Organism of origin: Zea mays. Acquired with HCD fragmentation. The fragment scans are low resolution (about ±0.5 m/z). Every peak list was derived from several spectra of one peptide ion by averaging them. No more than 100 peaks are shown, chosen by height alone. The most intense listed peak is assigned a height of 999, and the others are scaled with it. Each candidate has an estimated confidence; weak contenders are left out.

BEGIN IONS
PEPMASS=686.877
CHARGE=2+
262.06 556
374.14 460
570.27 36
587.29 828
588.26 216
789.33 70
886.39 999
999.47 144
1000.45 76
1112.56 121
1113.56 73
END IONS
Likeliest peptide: FLLLPSDPLDSR
How sure: secure
Next best: none in contention
Mods: none
Calculated mass: 1371.7398 Da
Matched intensity: 100%
Bond coverage: 6 of 11
Fragment matches: y2+ at 262.06 | y5+ at 587.29 | y7+ at 789.33 | y8+ at 886.39 | y9+ at 999.47 | y10+ at 1112.56 | b3+ at 374.14 | y5-NH3+ at 570.27 | y5+ 13C at 588.26 | y9+ 13C at 1000.45 | y10+ 13C at 1113.56